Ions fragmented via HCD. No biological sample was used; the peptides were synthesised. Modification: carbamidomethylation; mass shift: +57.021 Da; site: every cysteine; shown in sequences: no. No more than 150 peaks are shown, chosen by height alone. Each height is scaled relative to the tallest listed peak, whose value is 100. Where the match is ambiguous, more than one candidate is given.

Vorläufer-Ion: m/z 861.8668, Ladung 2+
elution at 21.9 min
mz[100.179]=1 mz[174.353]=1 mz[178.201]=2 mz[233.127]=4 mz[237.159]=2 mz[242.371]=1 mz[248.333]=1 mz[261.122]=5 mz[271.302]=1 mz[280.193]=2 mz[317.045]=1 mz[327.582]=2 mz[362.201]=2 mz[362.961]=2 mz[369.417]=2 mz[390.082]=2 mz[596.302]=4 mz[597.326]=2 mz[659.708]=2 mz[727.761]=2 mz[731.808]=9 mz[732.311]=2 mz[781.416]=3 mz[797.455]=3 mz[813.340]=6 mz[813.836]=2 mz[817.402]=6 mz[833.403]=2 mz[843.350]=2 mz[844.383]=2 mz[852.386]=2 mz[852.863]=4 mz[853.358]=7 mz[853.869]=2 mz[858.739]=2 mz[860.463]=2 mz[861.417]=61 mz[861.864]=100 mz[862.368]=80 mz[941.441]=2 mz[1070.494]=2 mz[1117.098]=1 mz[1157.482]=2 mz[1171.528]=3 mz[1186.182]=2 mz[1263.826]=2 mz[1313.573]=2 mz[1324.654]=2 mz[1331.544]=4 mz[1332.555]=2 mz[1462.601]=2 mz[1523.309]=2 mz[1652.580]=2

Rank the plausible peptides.
PYMCTECGKSFSQK (secure, 99%)

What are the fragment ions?
362.201 -> y3 | 596.302 -> y5 | 781.416 -> y7 | 941.441 -> y8 | 1070.494 -> y9 | 1171.528 -> y10 | 1462.601 -> y12 | 731.808 -> y12^2 | 813.340 -> y13^2 | 261.122 -> b2 | 1313.573 -> y11-18 | 233.127 -> a2 | 852.863 -> prec-18^2 | 853.358 -> prec-17^2 | 861.864 -> prec^2 | 732.311 -> y12^2 isotope | 813.836 -> y13^2 isotope | 862.368 -> prec^2 isotope

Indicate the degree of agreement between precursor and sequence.
Calculated m/z 861.8679 implies an error of -1.2 ppm.

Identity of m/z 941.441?
The peak at m/z 941.441 comes from y8, that is, the last 8 residues (CGKSFSQK), charge 1+.

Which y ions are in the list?
y3, y5, y7, y8, y9, y10, y12 and y13.